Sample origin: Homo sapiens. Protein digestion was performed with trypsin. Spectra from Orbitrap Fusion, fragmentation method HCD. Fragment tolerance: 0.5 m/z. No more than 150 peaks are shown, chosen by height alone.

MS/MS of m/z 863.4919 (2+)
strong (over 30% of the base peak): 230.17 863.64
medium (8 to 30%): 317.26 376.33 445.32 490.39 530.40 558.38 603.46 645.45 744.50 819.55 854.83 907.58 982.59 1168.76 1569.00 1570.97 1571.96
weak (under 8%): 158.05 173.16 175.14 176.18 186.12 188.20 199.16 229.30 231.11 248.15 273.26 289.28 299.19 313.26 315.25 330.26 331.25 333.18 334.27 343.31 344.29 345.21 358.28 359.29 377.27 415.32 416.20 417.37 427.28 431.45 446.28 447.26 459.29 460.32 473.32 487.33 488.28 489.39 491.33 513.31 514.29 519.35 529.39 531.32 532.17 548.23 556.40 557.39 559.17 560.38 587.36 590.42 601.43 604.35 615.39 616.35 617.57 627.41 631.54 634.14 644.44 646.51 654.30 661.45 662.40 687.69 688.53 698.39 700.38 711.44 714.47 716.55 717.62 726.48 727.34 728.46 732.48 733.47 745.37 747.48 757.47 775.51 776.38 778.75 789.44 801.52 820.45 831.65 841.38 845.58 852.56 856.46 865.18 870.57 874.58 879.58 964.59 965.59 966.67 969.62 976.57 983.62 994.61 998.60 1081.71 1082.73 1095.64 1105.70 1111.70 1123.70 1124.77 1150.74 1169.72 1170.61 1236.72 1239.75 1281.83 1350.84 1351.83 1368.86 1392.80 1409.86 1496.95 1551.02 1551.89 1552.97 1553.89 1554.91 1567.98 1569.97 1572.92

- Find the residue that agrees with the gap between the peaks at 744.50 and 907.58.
  Gap of 163.08 observed, consistent with residue mass 163.06 for tyrosine (Y).

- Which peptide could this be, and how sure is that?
    (+229.16)-SQISVYSELNK(+229.16) (99%)

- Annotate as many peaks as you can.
  289.28,a1
317.26,b1
358.28,y1-H2O
376.33,y1
377.27,y1 M+1
417.37,a2
427.28,b2-H2O
445.32,b2
446.28,b2 M+1
473.32,y2-NH3
490.39,y2
491.33,y2 M+1
530.40,a3
558.38,b3
603.46,y3
604.35,y3 M+1
627.41,b4-H2O
645.45,b4
646.51,b4 M+1
714.47,y4-H2O
716.55,a5
726.48,b5-H2O
727.34,b5-H2O M+1
732.48,y4
733.47,y4 M+1
744.50,b5
745.37,b5 M+1
801.52,y5-H2O
819.55,y5
820.45,y5 M+1
854.83,p-H2O^2+
879.58,a6
907.58,b6
964.59,y6-H2O
976.57,b7-H2O
982.59,y6
983.62,y6 M+1
994.61,b7
1081.71,y7
1082.73,y7 M+1
1105.70,b8-H2O
1123.70,b8
1124.77,b8 M+1
1150.74,y8-H2O
1168.76,y8
1169.72,y8 M+1
1236.72,b9
1281.83,y9
1350.84,b10
1351.83,b10 M+1
1392.80,y10-NH3
1409.86,y10